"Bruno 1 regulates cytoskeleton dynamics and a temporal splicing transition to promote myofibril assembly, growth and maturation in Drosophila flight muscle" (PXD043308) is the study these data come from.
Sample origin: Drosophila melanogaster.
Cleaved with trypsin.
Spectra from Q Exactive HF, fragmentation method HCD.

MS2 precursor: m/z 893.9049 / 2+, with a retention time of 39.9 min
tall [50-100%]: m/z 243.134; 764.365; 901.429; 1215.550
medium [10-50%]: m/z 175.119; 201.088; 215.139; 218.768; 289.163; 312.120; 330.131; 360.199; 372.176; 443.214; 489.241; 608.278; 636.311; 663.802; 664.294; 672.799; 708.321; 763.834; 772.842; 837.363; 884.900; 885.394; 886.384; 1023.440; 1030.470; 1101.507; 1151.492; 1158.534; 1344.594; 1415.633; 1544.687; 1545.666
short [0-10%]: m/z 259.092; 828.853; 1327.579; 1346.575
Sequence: LEEAEGGAEHQFEANR
Probability: 0.99
Elemental formula: C74H111N23O29
Monoisotopic mass: 1785.7918 Da
Share of listed intensity explained: 95%
Bonds covered: 15 of 15
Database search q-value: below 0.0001
Precursor neutral mass: 1785.795 Da
Stretches of unproven order: none
Labelled peaks:
175.119: y1
201.088: EA internal
215.139: a2
243.134: b2
259.092: EE internal
289.163: y2
312.120: EEA-H2O internal
330.131: EEA internal
360.199: y3
372.176: b3
443.214: b4
489.241: y4
608.278: y11²⁺
636.311: y5
663.802: y12-H2O²⁺
664.294: y12-NH3²⁺
672.799: y12²⁺
708.321: y13²⁺
763.834: y14-H2O²⁺
764.365: y6
772.842: y14²⁺
828.853: y15-NH3²⁺
837.363: y15²⁺
884.900: prec-H2O²⁺
885.394: prec-NH3²⁺
886.384: b9
901.429: y7
1023.440: b10
1030.470: y8
1101.507: y9
1151.492: b11
1158.534: y10
1215.550: y11
1327.579: y12-NH3
1344.594: y12
1415.633: y13
1544.687: y14